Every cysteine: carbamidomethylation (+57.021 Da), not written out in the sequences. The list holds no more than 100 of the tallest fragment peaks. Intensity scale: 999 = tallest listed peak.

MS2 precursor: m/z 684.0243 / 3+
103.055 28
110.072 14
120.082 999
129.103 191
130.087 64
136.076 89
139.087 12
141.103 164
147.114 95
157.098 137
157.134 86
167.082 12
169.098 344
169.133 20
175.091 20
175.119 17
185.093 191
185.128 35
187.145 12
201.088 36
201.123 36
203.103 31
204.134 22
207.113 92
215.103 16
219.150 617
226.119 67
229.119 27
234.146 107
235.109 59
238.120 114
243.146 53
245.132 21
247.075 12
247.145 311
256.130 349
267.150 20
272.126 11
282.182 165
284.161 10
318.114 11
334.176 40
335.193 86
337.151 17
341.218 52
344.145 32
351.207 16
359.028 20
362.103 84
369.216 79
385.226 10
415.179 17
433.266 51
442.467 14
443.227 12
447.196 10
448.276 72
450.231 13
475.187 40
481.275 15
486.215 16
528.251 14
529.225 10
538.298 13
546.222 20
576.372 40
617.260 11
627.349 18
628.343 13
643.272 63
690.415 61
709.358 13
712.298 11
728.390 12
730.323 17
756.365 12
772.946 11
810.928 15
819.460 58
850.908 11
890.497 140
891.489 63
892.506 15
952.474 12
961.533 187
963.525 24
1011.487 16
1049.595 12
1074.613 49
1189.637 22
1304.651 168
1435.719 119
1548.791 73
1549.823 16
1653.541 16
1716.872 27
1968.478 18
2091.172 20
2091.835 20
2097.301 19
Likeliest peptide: VFSPAIMDDLAAENKLTSK, probability 0.99
Modified residues: none
Elemental formula: C90H148N22O30S
Theoretical neutral mass: 2049.0452 Da
Precursor mass error: +2.8 ppm
Bond coverage: 16 of 18
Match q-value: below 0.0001
Observed mass: 2049.051 Da
Fragment ions:
y1: 147.114
y2: 234.146
y3: 335.193
y4: 448.276
y5: 576.372
y6: 690.415
y7: 819.460
y8: 890.497
y9: 961.533
y9^2: 481.275
y10: 1074.613
y11: 1189.637
y12: 1304.651
y13: 1435.719
y14: 1548.791
y16: 1716.872
b2: 247.145
b3: 334.176
b18^2: 952.474
y1-H2O: 129.103
y1-NH3: 130.087
y13-H2O^2: 709.358
b7-H2O: 728.390
a2: 219.150
int(PA-CO): 141.103
int(SP-CO): 157.098
int(AI-CO): 157.134
int(SP-H2O): 167.082
int(PA): 169.098
int(SP): 185.093
int(AI): 185.128
int(AE): 201.088
int(DL-CO): 201.123
int(FS-CO): 207.113
int(DL): 229.119
int(FS): 235.109
int(SPA-H2O): 238.120
int(NK): 243.146
int(IM): 245.132
int(MD): 247.075
int(SPA): 256.130
int(AAE): 272.126
int(PAI): 282.182
int(DDL): 344.145
int(MDD): 362.103
int(SPAI): 369.216
int(AENK): 443.227
int(IMDD): 475.187
int(PAIMD): 528.251
int(PAIMDD): 643.272
immonium F: 120.082

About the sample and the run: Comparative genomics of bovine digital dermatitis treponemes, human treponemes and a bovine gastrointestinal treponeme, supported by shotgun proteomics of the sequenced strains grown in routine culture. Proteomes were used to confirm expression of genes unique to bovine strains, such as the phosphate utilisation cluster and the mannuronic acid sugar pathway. Protein digestion was performed with trypsin. MS used: Q Exactive.